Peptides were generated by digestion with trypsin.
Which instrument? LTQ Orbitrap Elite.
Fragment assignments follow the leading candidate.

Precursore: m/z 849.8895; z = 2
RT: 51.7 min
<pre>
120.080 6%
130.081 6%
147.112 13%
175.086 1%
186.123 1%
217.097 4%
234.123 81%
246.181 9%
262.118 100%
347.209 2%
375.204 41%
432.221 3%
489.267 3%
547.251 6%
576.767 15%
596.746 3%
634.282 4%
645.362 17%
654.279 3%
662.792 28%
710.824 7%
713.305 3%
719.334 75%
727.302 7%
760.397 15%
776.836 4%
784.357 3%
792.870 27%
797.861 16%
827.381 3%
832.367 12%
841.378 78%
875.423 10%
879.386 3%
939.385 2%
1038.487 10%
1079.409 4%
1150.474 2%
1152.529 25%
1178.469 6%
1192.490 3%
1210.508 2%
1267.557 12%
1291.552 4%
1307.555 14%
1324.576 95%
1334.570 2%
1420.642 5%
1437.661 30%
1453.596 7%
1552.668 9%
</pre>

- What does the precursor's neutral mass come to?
  The calculation (m/z − 1.00728) × 2 returns 1697.764 Da.

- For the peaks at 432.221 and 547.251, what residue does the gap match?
  The gap amounts to 115.030; the matching residue is aspartate (D) at residue mass 115.027.

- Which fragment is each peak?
  120.080 F immonium, 147.112 y1+, 234.123 a2+, 246.181 y2+, 262.118 b2+, 347.209 a3+, 375.204 b3+, 432.221 b4+, 489.267 y4+, 547.251 b5+, 576.767 y9++, 634.282 y10++, 645.362 y5+, 662.792 y11++, 710.824 y12-NH3++, 719.334 y12++, 727.302 b12++, 760.397 y6+, 776.836 b13++, 784.357 y13-NH3++, 792.870 y13++, 841.378 p-NH3++, 875.423 y7+, 939.385 b8+, 1038.487 y8+, 1152.529 y9+, 1210.508 b10+, 1267.557 y10+, 1324.576 y11+, 1420.642 y12-NH3+, 1437.661 y12+, 1453.596 b12+, 1552.668 b13+

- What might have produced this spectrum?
  NFIGDNYDDRDQVK
Certainty: 0.99

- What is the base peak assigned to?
  It is b2+ at m/z 262.118: the first 2 residues (NF), charge 1+.

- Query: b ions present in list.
  b2, b3, b4, b5, b8, b10, b12 and b13.

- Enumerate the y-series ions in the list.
  y1, y2, y4, y5, y6, y7, y8, y9, y10, y11, y12 and y13.